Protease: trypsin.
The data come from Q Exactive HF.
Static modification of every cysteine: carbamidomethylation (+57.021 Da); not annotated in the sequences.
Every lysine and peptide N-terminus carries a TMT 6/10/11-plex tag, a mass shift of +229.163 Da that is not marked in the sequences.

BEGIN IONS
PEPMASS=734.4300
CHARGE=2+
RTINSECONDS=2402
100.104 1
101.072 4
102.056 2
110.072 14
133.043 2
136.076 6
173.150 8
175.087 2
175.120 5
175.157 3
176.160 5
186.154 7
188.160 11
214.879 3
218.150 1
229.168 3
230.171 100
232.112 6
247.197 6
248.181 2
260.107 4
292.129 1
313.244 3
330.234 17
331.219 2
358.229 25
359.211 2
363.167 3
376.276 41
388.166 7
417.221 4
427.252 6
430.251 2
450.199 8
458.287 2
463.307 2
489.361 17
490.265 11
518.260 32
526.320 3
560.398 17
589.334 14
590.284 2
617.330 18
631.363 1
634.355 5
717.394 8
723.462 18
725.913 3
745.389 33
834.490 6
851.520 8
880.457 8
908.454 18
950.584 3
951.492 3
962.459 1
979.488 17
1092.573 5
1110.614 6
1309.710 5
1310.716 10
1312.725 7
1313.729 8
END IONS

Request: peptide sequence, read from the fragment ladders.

Precursor record: m/z 734.4300 | charge 2+ | neutral mass 1466.845 Da.

y ions read from the C-terminal end; the starting point is water plus a proton (19.018):
y1 376.276: +357.258 = K(+229.16)
y2 489.361: +113.085 = L/I
y3 560.398: +71.037 = A
y4 723.462: +163.064 = Y
y5 851.520: +128.058 = Q
y6 950.584: +99.064 = V
y7 1110.614: +160.030 = C(+57.02)
The whole peptide (MH+) lies 357.24 above the last y ion, matching Q with the terminal +229.16

Beginning at a proton (1.007), read the b ions from the N-terminus:
b1 358.229: +357.222 = Q with the terminal +229.16
b2 518.260: +160.031 = C(+57.02)
b3 617.330: +99.070 = V
b4 745.389: +128.059 = Q
b5 908.454: +163.065 = Y
b6 979.488: +71.034 = A
b7 1092.573: +113.085 = L/I
MH+ minus water minus the last b ion: 357.27 = K(+229.16)

Peptide match QCVQYALK; calc. mass 1466.832 Da. The steps do not tell L from I, so the letters chosen there are not shown by the ladders.

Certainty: 0.99
Explained peaks: imm Q (101.07), imm C(cam) (133.04), imm Y (136.08), cleaved tag (230.17), internal CV-CO (232.11), internal CV (260.11), internal QY (292.13), a1 (330.23), b1 (358.23), internal QYA (363.17), y1 (376.28), internal CVQ (388.17), y2 (489.36), a2 (490.27), b2 (518.26), y3 (560.40), a3 (589.33), b3 (617.33), a4 (717.39), y4 (723.46), precursor-NH3++ (725.91), b4 (745.39), y5-NH3 (834.49), y5 (851.52), a5 (880.46), b5 (908.45), y6 (950.58), a6 (951.49), b6-NH3 (962.46), b6 (979.49), b7 (1092.57), y7 (1110.61)